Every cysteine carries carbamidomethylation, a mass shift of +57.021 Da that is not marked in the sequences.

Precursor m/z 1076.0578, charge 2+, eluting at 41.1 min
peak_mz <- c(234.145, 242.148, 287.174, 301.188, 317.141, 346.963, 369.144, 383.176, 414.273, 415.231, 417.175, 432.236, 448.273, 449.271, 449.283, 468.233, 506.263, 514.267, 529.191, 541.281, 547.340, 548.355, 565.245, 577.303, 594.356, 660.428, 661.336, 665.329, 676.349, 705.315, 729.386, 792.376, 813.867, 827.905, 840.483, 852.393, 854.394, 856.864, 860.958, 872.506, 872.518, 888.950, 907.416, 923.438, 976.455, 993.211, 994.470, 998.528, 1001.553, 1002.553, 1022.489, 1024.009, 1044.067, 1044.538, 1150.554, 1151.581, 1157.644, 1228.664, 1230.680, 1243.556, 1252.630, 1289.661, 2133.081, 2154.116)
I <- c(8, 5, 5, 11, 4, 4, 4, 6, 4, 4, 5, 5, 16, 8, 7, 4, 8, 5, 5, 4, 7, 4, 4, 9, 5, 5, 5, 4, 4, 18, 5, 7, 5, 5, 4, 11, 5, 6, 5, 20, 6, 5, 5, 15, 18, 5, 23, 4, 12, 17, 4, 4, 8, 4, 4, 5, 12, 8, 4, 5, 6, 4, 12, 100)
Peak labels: {"y2": 234.145, "y4": 448.273, "y5": 547.340, "y6": 660.428, "y8": 872.506, "y9": 1001.553, "y11": 1157.644, "y12": 1228.664, "b5": 506.263, "b6": 577.303, "b8": 852.393, "b9": 923.438, "b10": 994.470, "b12": 1150.554, "b10-H2O": 976.455}
Best candidate: TGSLFAM(+15.99)QAAGVEPDIVTLSK
Estimated confidence: 99%
PTMs: oxidation on M7
Elemental formula: C94H155N23O32S
Calculated monoisotopic mass: 2150.0929 Da
Mass error: +3.8 ppm
Intensity explained: 32%
From protein: Adenosylmethionine-8-amino-7-oxononanoate aminotransferase (bioA, A0A0H3C742)
Protein positions: 249-269
Taxon: Caulobacter vibrioides
Observed mass: 2150.101 Da

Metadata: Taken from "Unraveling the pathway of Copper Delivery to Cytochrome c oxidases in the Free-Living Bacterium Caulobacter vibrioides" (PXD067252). The biological material was derived from Caulobacter vibrioides NA1000. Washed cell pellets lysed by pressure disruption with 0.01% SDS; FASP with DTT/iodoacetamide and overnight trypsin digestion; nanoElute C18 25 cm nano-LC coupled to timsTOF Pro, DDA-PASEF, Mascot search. Recorded for this sample: strain: NA1000; material: whole cells. The proteins underwent trypsin digestion. The data come from timsTOF Pro.